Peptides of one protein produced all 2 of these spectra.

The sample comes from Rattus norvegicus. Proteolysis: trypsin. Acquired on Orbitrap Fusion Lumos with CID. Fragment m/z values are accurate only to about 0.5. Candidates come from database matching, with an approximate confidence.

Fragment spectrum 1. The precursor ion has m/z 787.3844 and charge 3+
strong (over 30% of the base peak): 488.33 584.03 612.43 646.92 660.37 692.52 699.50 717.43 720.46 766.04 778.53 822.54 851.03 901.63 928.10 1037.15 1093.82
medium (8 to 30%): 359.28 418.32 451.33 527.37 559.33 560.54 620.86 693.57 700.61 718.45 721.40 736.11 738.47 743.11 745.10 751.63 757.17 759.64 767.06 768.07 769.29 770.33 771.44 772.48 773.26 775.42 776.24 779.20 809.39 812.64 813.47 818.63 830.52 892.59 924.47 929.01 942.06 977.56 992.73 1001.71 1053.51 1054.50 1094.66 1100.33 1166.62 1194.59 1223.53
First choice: [TMTpro]-IC[Carbamidomethyl]C[Carbamidomethyl]ADELGC[Carbamidomethyl]FLGTAEALR (99%)
Marked peaks:
ion	m/z
y7	717.43
b14-H2O++	928.10
b11++	822.54
b17++	1093.82
b16++	1037.15
y4	488.33
y6	660.37
b10++	766.04
b13++	901.63
b12++	851.03
b9++	692.52
b6	1053.51
y8	830.52
y7 13C	718.45
y5	559.33
b15++	1001.71
b7	1166.62
y9	977.56
y3	359.28
b4	809.39
y11	1194.59
b5	924.47
b15-H2O++	992.73
b1	418.32
b3	738.47
b8	1223.53
b6 13C	1054.50

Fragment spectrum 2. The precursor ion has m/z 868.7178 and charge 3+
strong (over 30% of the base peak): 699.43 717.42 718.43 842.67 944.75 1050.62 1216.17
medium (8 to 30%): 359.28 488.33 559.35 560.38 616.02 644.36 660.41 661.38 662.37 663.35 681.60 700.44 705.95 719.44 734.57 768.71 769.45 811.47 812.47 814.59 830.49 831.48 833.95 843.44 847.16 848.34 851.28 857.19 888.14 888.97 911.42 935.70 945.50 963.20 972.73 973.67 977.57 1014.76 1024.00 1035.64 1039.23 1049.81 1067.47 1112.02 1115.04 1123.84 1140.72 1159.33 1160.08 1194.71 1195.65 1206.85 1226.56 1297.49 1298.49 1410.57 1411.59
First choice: C[Carbamidomethyl]FGPSIC[Carbamidomethyl]C[Carbamidomethyl]ADELGC[Carbamidomethyl]FLGTAEALR (99%)
Marked peaks:
ion	m/z
y7	717.42
y7 13C	718.43
b16++	944.75
y7-H2O	699.43
b21++	1159.33
y8	830.49
b15++	888.14
y4	488.33
y6	660.41
y5	559.35
b13++	734.57
b12++	705.95
b6	662.37
b14++	814.59
b20++	1123.84
b11	1297.49
y8 13C	831.48
y9	977.57
b11 13C	1298.49
b12 13C	1411.59
y6 13C	661.38
y3	359.28
b12	1410.57
b6-H2O	644.36
y11	1194.71
y11 13C	1195.65
y5 13C	560.38
b6 13C	663.35

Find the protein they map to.
Vasopressin-neurophysin 2-copeptin (Avp, P01186).

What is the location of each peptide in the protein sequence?
CFGPSICCADELGCFLGTAEALR (56-78), ICCADELGCFLGTAEALR (61-78).

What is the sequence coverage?
They cover 23 of 168 residues (14%).